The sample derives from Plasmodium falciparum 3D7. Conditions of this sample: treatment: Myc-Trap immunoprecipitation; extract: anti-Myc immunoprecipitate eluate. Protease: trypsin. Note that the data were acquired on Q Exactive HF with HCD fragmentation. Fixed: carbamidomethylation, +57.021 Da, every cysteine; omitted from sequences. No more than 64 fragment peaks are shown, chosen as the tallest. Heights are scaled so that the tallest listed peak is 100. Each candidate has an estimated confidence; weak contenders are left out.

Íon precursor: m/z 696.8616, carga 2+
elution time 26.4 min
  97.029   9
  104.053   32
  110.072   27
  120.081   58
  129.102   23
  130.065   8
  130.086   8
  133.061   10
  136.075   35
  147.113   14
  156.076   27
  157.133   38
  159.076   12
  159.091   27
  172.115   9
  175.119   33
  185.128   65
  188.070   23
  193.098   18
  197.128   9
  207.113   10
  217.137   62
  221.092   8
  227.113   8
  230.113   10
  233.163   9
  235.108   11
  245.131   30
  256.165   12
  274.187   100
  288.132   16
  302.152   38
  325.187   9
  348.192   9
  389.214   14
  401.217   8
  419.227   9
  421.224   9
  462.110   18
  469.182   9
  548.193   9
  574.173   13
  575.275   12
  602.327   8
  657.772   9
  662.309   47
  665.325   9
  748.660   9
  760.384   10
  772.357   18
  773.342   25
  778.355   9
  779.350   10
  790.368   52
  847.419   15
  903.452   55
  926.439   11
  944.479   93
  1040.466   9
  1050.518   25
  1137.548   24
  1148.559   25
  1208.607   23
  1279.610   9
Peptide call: IAASFIQSADDVR (secure, 99%)
PTMs: none; Formula: C60H97N17O21; Mass error: +3.0 ppm; Backbone bonds with an ion: 10 of 12; Peptide ends: one end was not made by the enzyme
Interpreted peaks: 175.119 (y1) | 274.187 (y2) | 389.214 (y3) | 575.275 (y5) | 662.309 (y6) | 790.368 (y7) | 903.452 (y8) | 1050.518 (y9) | 1137.548 (y10) | 185.128 (b2) | 256.165 (b3) | 772.357 (y7-H2O) | 773.342 (y7-NH3) | 325.187 (b4-H2O) | 157.133 (a2) | 159.076 (internal AS) | 207.113 (internal SF-CO) | 230.113 (internal AAS) | 235.108 (internal SF) | 348.192 (internal SFI) | 419.227 (internal ASFI) | 120.081 (Imm-F)